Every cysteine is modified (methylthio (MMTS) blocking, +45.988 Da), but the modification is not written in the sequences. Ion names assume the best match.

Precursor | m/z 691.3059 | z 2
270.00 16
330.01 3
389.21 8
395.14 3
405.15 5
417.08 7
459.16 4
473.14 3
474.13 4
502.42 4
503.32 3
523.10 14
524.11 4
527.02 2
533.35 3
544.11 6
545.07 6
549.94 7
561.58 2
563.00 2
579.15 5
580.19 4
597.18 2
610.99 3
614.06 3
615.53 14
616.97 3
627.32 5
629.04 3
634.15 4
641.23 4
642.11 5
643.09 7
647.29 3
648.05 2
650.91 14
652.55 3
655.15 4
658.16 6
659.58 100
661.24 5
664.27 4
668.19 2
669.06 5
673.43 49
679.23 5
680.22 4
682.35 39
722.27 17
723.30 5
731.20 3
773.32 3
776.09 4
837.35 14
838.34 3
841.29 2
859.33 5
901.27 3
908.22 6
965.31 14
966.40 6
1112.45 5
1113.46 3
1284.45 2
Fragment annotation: {"395.14": "y3 +M(ox)TK", "523.10": "y5 +GA", "650.91": "y6 +Q", "722.27": "y7 +A", "837.35": "y8 +D", "908.22": "y9 +A", "965.31": "y10 +G", "1112.45": "y11 +F", "1284.45": "y13 +GD", "270.00": "b3 +PGD", "417.08": "b4 +F", "474.13": "b5 +G", "545.07": "b6 +A", "731.20": "b8 +DA", "859.33": "b9 +Q", "527.02": "b6-H2O", "642.11": "b7-H2O", "841.29": "b9-H2O", "389.21": "a4", "682.35": "precursor-H2O^2", "524.11": "y5+i", "723.30": "y7+i", "838.34": "y8+i", "966.40": "y10+i", "1113.46": "y11+i"}
Best hit: PGDFGADAQGAM(ox)TK (confidence 99%)
Formula: C57H88N16O22S | Error: -0.5 ppm | Share of listed intensity explained: 41% | Cleavages seen: 9 of 13 | From protein: Myoglobin (MB, P68082) | Species: Equus caballus | Observed mass: 1380.597 Da | Peptide ends: one end was not made by the enzyme

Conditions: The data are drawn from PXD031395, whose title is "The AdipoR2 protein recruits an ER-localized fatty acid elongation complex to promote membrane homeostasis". Organisms in this study: Caenorhabditis elegans and Homo sapiens. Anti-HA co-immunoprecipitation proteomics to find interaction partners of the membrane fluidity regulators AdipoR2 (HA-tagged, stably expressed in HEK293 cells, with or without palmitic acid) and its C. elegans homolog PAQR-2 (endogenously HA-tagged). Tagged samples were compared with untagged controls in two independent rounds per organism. Conditions of this sample: material: whole worms; genotype: HA::PAQR-2 (endogenous tag); extract: anti-HA immunoprecipitate; method: Orbitrap Fusion, CID ion trap. For digestion, trypsin was used. Note that fragmentation was by CID. The fragment scans are low resolution (about ±0.5 m/z).